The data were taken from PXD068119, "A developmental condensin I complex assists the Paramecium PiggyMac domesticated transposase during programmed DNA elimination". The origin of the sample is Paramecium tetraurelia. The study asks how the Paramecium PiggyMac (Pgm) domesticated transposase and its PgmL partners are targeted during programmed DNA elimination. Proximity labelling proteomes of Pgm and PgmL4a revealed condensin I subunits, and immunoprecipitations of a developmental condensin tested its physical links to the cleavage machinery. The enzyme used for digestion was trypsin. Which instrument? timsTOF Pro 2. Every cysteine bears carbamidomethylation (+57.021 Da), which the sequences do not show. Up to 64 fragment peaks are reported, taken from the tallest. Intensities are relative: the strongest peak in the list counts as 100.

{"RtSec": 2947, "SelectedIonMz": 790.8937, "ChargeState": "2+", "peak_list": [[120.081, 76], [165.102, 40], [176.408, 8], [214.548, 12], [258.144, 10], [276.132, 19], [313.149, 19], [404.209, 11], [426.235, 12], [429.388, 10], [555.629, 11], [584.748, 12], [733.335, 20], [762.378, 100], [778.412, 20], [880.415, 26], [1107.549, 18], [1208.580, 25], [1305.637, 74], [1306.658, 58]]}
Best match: FQPTNIFNSQQEK
Est. probability: 90%
Not ruled out: nothing close
Elemental formula: C70H105N19O23 | Mass error: +6.2 ppm | Share of listed intensity explained: 53% | Backbone bonds with an ion: 7 of 12 | Measured neutral mass: 1579.773 Da
Fragment assignments: 120.08 is imm(F) | 258.14 is y2-H2O | 276.13 is b2 | 313.15 is int PTN | 404.21 is y3 | 426.24 is int PTNI | 733.34 is y6 | 880.42 is y7 | 1107.55 is y9 | 1208.58 is y10 | 1305.64 is b11